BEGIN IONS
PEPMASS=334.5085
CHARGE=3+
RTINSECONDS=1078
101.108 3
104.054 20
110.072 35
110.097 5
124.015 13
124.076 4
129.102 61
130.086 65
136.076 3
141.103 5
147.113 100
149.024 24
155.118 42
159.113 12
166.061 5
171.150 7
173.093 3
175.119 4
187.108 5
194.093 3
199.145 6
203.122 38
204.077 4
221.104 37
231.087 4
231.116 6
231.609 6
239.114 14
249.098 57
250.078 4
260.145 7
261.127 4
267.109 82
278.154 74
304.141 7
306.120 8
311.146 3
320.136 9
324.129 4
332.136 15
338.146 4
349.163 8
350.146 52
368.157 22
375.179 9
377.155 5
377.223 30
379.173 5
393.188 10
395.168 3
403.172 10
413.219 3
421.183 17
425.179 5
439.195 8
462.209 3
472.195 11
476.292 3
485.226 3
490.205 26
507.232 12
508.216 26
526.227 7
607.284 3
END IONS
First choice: EHTASVVMK
Reliability: 0.99
PTMs: none | Precursor mass error: +2.5 ppm | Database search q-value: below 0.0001 | Measured neutral mass: 1000.504 Da | Order not shown by the fragments: E1-H2
Fragment ions: 147.113 is y1 | 267.109 is b2 | 278.154 is y2 | 130.086 is y1-NH3 | 129.102 is y1-H2O | 249.098 is b2-H2O | 350.146 is b3-H2O | 203.122 is int(VM-CO) | 110.072 is immonium H | 377.223 is y3 | 508.216 is b5-H2O | 368.157 is b3 | 104.054 is immonium M | 421.183 is b4-H2O | 239.114 is a2 | 159.113 is int(SV-CO) | 439.195 is b4 | 260.145 is y2-H2O | 171.150 is int(VV-CO) | 526.227 is b5 | 199.145 is int(VV) | 231.116 is int(VM) | 187.108 is int(SV) | 261.127 is y2-NH3 | 101.108 is immonium K | 476.292 is y4 | 607.284 is b6-H2O | 173.093 is int(TA)

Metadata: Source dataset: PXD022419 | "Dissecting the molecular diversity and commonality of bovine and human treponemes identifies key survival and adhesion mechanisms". The peptides come from proteins digested with trypsin. Instrument of acquisition: Q Exactive.